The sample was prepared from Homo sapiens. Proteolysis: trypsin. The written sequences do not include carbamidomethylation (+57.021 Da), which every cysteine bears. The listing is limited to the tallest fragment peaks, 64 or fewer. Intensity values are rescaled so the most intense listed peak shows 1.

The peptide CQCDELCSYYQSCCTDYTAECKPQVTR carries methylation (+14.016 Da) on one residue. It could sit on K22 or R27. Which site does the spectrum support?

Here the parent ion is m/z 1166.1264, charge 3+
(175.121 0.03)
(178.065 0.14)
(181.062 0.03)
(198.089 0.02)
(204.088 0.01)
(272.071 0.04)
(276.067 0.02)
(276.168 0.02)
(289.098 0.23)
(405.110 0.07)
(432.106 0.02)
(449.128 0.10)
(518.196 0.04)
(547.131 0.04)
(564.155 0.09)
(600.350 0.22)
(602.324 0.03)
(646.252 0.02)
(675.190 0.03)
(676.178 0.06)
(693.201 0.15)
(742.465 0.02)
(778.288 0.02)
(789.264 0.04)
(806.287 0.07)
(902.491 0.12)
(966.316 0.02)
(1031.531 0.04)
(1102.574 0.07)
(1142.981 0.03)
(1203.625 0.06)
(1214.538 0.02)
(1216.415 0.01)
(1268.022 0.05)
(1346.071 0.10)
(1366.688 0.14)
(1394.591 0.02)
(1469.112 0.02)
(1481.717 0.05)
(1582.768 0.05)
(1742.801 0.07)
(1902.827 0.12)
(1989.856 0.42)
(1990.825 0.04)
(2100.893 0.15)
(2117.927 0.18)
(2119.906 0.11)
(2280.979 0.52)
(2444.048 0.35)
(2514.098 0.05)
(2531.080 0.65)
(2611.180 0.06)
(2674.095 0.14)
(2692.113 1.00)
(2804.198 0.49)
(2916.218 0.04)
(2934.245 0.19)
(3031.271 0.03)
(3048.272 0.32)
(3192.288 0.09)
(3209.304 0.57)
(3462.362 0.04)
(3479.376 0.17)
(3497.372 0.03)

y_1+ at 175.121, y_2+ at 276.168 and y_5+ at 600.350 can be explained by K22 but not by R27. Localized to K22: CQCDELCSYYQSCCTDYTAECK(me)PQVTR.

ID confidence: very likely
Explained peaks: 175.121 y_1+ | 272.071 b_2-NH3+ | 276.067 internal CD | 276.168 y_2+ | 289.098 b_2+ | 405.110 internal CDE | 432.106 b_3-NH3+ | 449.128 b_3+ | 518.196 internal CDEL | 547.131 b_4-NH3+ | 564.155 b_4+ | 600.350 y_5+ | 675.190 b_5-H2O+ | 676.178 b_5-NH3+ | 693.201 b_5+ | 742.465 y_6+ | 778.288 a_6+ | 789.264 b_6-NH3+ | 806.287 b_6+ | 902.491 y_7+ | 966.316 b_7+ | 1031.531 y_8+ | 1102.574 y_9+ | 1203.625 y_10+ | 1216.415 b_9+ | 1346.071 y_21++ | 1366.688 y_11+ | 1481.717 y_12+ | 1582.768 y_13+ | 1742.801 y_14+ | 1902.827 y_15+ | 1989.856 y_16+ | 2100.893 y_17-NH3+ | 2117.927 y_17+ | 2280.979 y_18+ | 2444.048 y_19+ | 2531.080 y_20+ | 2674.095 y_21-NH3+ | 2804.198 y_22+ | 2916.218 y_23-NH3+ | 3048.272 y_24+